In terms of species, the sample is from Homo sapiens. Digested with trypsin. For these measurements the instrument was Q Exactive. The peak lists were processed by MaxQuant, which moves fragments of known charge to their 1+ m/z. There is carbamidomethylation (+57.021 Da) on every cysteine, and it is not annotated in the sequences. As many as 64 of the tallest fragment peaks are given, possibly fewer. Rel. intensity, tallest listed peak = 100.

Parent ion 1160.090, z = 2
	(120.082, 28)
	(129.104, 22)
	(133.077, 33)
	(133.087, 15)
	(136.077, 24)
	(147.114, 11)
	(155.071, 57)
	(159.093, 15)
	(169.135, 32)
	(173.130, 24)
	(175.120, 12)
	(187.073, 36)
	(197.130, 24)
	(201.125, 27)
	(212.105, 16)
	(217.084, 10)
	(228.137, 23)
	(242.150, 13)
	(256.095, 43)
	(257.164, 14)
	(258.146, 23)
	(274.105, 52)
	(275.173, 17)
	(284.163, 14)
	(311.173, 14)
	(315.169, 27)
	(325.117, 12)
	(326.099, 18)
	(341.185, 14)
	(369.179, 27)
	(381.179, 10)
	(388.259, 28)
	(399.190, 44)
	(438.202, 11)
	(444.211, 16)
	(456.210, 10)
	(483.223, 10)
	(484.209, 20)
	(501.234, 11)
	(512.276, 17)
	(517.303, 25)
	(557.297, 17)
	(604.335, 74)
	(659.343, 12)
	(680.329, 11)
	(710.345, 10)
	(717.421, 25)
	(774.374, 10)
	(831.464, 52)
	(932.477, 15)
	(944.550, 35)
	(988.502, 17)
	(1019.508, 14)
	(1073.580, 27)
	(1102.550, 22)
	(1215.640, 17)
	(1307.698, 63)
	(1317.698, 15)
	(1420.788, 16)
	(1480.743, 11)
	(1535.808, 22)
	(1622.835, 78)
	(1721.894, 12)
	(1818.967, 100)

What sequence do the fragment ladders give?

Precursor: m/z 1160.090; charge: 2+; neutral mass: 2318.165 Da.

In the y series, reading runs from the C-terminus and begins at water plus a proton (19.018):
y1 147.114: +128.096 = K
y2 275.173: +128.059 = Q
y3 388.259: +113.086 = L/I
y4 517.303: +129.044 = E
y5 604.335: +87.032 = S
y6 717.421: +113.086 = L/I
y7 831.464: +114.043 = N
y8 944.550: +113.086 = L/I
y(n) 1307.698: +363.148 = a gap of unknown composition
y(n) 1420.788: +113.090 = L/I
y(n) 1535.808: +115.020 = D
y(n) 1622.835: +87.027 = S
y(n) 1721.894: +99.059 = V
From the end of the y ladder to the whole peptide (MH+): 597.28 = a gap of unknown composition

Beginning at a proton (1.007), read the b ions from the N-terminus:
b(n) 187.073: +186.066 = a mass that would fit W, or A + D, or E + G
b(n) 274.105: +87.032 = S
b(n) 501.234: +227.129 = a mass that would fit A + R, or L/I + N, or Q + V

The complement of y 1721.894 lies 97.05 from b 501.234: P

So far the sequence reads (186.066 Da)S(227.129 Da)PVSDL(363.148 Da)LNLSELQK, with masses in place of the unread parts. L = Leu or Ile.

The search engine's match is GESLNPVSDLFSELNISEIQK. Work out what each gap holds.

GE weighs 186.064, for the gap of 186.066.
LN weighs 227.127, for the gap of 227.129.
FSE weighs 363.143, for the gap of 363.148.
Its calculated mass is 2318.164 Da, and the precursor gives 2318.165.

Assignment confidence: almost certain, 99%
Labelled peaks: 147.114 is y1+, 275.173 is y2+, 388.259 is y3+, 517.303 is y4+, 604.335 is y5+, 717.421 is y6+, 831.464 is y7+, 944.550 is y8+, 1307.698 is y11+, 1420.788 is y12+, 1535.808 is y13+, 1622.835 is y14+, 1721.894 is y15+, 1818.967 is y16+, 187.073 is b2+, 274.105 is b3+, 501.234 is b5+, 129.104 is y1-H2O+, 257.164 is y2-H2O+, 258.146 is y2-NH3+, 256.095 is b3-H2O+, 369.179 is b4-H2O+, 483.223 is b5-H2O+, 484.209 is b5-NH3+, 680.329 is b7-NH3+, 169.135 is int(PV-CO), 173.130 is int(SL-CO), 197.130 is int(PV), 201.125 is int(SL), 212.105 is int(NP), 217.084 is int(ES), 228.137 is int(LN), 242.150 is int(IQ), 284.163 is int(PVS), 311.173 is int(NPV), 315.169 is int(SLN), 399.190 is int(PVSD), 444.211 is int(ESLN), 512.276 is int(PVSDL), 659.343 is int(PVSDLF), 120.082 is imm(F)